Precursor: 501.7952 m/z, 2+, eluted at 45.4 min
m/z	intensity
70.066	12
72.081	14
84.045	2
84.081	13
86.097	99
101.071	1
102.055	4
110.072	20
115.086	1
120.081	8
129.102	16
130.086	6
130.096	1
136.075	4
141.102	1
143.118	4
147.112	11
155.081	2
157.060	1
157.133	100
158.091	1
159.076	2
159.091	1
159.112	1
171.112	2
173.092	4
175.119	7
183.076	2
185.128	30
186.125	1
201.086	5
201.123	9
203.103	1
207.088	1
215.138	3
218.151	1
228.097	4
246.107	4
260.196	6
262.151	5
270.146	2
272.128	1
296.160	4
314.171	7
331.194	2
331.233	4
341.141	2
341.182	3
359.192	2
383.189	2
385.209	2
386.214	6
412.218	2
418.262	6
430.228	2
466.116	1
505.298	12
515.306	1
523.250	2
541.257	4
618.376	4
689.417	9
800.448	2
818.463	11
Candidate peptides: {"AIEALSSAIK": 0.99}
PTMs: none
Explained intensity: 75%
Bond coverage: 8 of 9
Assignments: 84.045 (imm(E-H2O)), 84.081 (imm(K-NH3)), 86.097 (imm(L/I)), 102.055 (imm(E)), 129.102 (y1-H2O+), 130.086 (y1-NH3+), 147.112 (y1+), 157.133 (a2+), 159.076 (int(SA)), 173.092 (int(EA-CO)), 183.076 (int(EA-H2O)), 185.128 (b2+), 201.086 (int(EA)), 201.123 (int(LS)), 228.097 (int(SSA-H2O)), 246.107 (int(SSA)), 260.196 (y2+), 296.160 (b3-H2O+), 314.171 (b3+), 331.233 (y3+), 359.192 (int(ALSS)), 385.209 (b4+), 418.262 (y4+), 505.298 (y5+), 618.376 (y6+), 689.417 (y7+), 800.448 (y8-H2O+), 818.463 (y8+)

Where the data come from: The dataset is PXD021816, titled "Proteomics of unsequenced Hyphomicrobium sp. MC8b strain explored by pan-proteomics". Organism: Hyphomicrobium sp. MC8b. Sample conditions: strain: MC8b; material: cells; medium: mineral minimal medium; time: exponential phase; genome: PRJEB40967. Cleaved with trypsin. The peptides were measured on Q Exactive HF.